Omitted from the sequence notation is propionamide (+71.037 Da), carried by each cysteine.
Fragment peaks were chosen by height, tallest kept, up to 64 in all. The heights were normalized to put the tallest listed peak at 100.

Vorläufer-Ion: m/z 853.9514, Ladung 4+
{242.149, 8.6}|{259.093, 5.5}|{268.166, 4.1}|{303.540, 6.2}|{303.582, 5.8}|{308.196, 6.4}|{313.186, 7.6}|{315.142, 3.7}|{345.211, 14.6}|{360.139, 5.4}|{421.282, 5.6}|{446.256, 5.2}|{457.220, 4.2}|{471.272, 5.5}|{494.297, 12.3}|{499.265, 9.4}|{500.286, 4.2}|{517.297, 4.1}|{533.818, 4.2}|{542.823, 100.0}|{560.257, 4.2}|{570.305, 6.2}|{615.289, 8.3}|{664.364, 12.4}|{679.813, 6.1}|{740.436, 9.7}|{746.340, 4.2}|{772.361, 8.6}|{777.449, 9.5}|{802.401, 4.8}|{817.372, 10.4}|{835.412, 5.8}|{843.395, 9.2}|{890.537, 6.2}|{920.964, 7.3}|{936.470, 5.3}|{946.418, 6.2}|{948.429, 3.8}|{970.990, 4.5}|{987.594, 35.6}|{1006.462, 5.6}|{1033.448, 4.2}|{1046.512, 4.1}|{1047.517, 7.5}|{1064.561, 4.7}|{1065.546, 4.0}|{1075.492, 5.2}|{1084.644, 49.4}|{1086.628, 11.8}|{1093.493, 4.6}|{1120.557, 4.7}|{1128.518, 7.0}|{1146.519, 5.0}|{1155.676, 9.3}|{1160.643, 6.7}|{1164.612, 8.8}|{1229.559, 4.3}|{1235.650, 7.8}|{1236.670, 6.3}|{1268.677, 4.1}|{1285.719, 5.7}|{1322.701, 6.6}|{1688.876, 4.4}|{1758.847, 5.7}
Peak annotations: 345.21: y_3 +PTK, 446.26: y_4 +T, 517.30: y_5 +A, 664.36: y_6 +F, 777.45: y_7 +I, 890.54: y_8 +I, 987.59: y_9 +P, 494.30: y_9^2+, 1084.64: y_10 +P, 542.82: y_10^2+, 1155.68: y_11 +A, 242.15: b_3 +LAG, 313.19: b_4 +A, 499.27: b_5 +W, 570.31: b_6 +A, 772.36: b_8 +SD, 843.40: b_9 +A, 1006.46: b_10 +Y, 1093.49: b_11 +S, 920.96: b_18^2+, 533.82: y_10-18^2+, 1075.49: b_11-18, 1120.56: b_22-17^2+, 471.27: a_5, 308.20: internal PPI, 315.14: internal GAW, 421.28: internal PPII
Suggested sequence: LAGAWASDAYSPQGLRPVVSTEAPPIIFATPTK selected as M+1, tentative, 40% / LAGAWASDAYSPQ(deam)GLRPVVSTEAPPIIFATPTK, speculative, 35%

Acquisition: The sample was sourced from Bos taurus. Recorded for this sample: strain: German Holstein; material: kidney cortex and medulla; medium: total mixed ration, 15% crude protein. Digestion: trypsin. MS used: Q Exactive HF.